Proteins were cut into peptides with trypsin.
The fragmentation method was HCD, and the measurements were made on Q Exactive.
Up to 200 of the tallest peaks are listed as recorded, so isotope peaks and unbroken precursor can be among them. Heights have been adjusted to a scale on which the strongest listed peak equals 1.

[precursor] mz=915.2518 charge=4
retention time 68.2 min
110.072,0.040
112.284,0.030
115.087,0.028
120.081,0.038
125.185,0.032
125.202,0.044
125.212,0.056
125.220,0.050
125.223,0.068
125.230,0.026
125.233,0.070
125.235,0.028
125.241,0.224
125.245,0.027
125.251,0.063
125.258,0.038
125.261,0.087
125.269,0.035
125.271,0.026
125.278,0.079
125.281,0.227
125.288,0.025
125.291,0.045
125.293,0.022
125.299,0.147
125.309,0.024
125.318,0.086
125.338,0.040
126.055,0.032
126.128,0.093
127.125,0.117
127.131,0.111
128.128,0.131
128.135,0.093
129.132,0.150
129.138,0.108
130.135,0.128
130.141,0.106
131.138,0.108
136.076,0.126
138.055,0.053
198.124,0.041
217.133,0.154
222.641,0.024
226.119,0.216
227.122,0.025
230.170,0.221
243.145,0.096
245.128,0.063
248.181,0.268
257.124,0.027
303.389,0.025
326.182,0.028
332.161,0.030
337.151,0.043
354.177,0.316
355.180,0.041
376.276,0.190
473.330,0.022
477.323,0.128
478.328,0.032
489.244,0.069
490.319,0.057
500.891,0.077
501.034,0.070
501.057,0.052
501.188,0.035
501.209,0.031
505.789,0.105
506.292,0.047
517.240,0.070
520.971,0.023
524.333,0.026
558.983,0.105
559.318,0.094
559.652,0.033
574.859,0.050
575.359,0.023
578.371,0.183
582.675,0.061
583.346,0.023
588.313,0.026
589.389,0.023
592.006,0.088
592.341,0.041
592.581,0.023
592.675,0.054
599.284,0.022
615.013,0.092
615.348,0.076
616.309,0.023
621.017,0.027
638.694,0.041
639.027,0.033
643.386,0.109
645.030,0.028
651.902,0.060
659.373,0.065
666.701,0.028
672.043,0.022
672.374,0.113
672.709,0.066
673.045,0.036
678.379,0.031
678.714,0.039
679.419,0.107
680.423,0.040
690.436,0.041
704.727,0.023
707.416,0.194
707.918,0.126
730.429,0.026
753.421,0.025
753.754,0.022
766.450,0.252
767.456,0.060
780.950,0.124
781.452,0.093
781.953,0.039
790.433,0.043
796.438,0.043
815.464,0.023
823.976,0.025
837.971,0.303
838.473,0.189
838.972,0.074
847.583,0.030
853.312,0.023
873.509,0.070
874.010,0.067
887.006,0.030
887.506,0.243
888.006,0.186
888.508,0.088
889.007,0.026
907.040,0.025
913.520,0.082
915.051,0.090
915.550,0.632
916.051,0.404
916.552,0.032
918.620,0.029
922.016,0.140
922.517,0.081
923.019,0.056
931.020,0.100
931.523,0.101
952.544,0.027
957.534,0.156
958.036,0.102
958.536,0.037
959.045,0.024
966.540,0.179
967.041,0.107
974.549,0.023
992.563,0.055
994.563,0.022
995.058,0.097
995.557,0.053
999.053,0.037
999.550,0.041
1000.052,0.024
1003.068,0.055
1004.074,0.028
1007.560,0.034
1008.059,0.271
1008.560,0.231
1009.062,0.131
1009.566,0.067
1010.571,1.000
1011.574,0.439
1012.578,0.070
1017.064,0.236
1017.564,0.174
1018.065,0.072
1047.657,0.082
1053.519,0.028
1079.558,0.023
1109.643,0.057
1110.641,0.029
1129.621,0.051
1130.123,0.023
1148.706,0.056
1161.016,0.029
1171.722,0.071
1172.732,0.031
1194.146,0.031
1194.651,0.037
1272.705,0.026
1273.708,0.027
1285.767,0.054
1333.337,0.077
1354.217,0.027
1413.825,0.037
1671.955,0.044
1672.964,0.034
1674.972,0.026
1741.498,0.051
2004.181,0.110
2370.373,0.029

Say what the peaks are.
110.072  imm H
120.081  imm F
126.128  tag reporter
127.125  tag reporter
127.131  tag reporter
128.128  tag reporter
128.135  tag reporter
129.132  tag reporter
129.138  tag reporter
130.135  tag reporter
130.141  tag reporter
131.138  tag reporter
136.076  imm Y
198.124  internal PQ-CO
217.133  internal PF-CO
226.119  internal PQ
227.122  internal PQ+i
230.170  whole tag
245.128  internal PF
257.124  internal QQ
332.161  internal PFS
354.177  internal PQQ
355.180  internal PQQ+i
376.276  y1
477.323  y2
478.328  y2+i
489.244  internal QFNV
505.789  y7²⁺
506.292  y7²⁺+i
517.240  internal PQQY
520.971  b9³⁺
524.333  b5²⁺
558.983  b10³⁺
559.318  b10³⁺+i
559.652  b10³⁺+2i
574.859  b6²⁺
575.359  b6²⁺+i
578.371  y3
592.006  b11³⁺
592.341  b11³⁺+i
592.675  b11³⁺+2i
616.309  internal PQQYV
621.017  b12³⁺
643.386  b7²⁺
678.379  b14³⁺
678.714  b14³⁺+i
679.419  y4
680.423  y4+i
707.416  b8²⁺
707.918  b8²⁺+i
753.421  b16³⁺
753.754  b16³⁺+i
766.450  y5
767.456  y5+i
780.950  b9²⁺
781.452  b9²⁺+i
781.953  b9²⁺+2i
837.971  b10²⁺
838.473  b10²⁺+i
838.972  b10²⁺+2i
847.583  b3
887.506  b11²⁺
888.006  b11²⁺+i
888.508  b11²⁺+2i
889.007  b11²⁺+3i
913.520  y6
918.620  b4
922.016  b12-H2O²⁺
922.517  b12-H2O²⁺+i
923.019  b12-H2O²⁺+2i
931.020  b12²⁺
931.523  b12²⁺+i
957.534  b13-H2O²⁺
958.036  b13-H2O²⁺+i
958.536  b13-H2O²⁺+2i
959.045  b13-H2O²⁺+3i
966.540  b13²⁺
967.041  b13²⁺+i
992.563  y7-H2O
1008.059  b14-H2O²⁺
1008.560  b14-H2O²⁺+i
1009.062  b14-H2O²⁺+2i
1009.566  b14-H2O²⁺+3i
1010.571  y7
1011.574  y7+i
1012.578  y7+2i
1017.064  b14²⁺
1017.564  b14²⁺+i
1018.065  b14²⁺+2i
1047.657  b5
1109.643  y8
1110.641  y8+i
1129.621  b16²⁺
1130.123  b16²⁺+i
1148.706  b6
1272.705  y9
1273.708  y9+i
1285.767  b7
1413.825  b8

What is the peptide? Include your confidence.
(+229.16)-K(+229.16)FLAETHQFNVSATPQQYVPFSTTTK(+229.16) - high, 99%

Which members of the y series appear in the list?
y1, y2, y3, y4, y5, y6, y7, y8 and y9.

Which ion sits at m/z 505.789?
m/z: 505.789 | Ion: y7²⁺ | Description: the last 7 residues (PFSTTTK), charge 2+

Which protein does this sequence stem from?
NADH dehydrogenase [ubiquinone] 1 alpha subcomplex subunit 12 (ndufa12, A0A8C4ZJ61), residues 109 to 134.

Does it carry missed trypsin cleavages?
The count is 1, after K1.